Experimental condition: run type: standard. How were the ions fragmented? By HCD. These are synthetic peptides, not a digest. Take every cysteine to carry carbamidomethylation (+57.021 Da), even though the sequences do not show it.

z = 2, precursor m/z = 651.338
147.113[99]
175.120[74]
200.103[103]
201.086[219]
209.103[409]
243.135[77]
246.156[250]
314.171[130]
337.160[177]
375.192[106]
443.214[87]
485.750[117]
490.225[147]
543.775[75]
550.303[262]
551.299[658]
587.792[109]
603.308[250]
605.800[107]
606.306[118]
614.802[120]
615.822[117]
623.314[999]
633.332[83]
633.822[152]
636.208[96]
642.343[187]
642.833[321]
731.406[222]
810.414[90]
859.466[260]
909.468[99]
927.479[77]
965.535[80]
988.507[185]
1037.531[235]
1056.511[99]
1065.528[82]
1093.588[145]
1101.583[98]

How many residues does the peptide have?
11 residues in total.

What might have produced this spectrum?
AELEQKIDEAR
Estimated confidence: 99%
Next best: -

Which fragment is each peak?
175.120 (y1), 201.086 (b2), 243.135 (internal EL), 246.156 (y2), 314.171 (b3), 443.214 (b4), 485.750 (y8-H2O++), 490.225 (y4), 551.299 (y9++), 603.308 (y5), 615.822 (y10++), 642.833 (precursor-NH3++), 731.406 (y6), 859.466 (y7), 909.468 (b8-H2O), 927.479 (b8), 988.507 (y8), 1056.511 (b9), 1101.583 (y9)

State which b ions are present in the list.
b2, b3, b4, b8 and b9.

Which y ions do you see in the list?
y1, y2, y4, y5, y6, y7, y8, y9 and y10.

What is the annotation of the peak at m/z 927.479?
The peak at m/z 927.479 is b8: the first 8 residues (AELEQKID), charge 1+.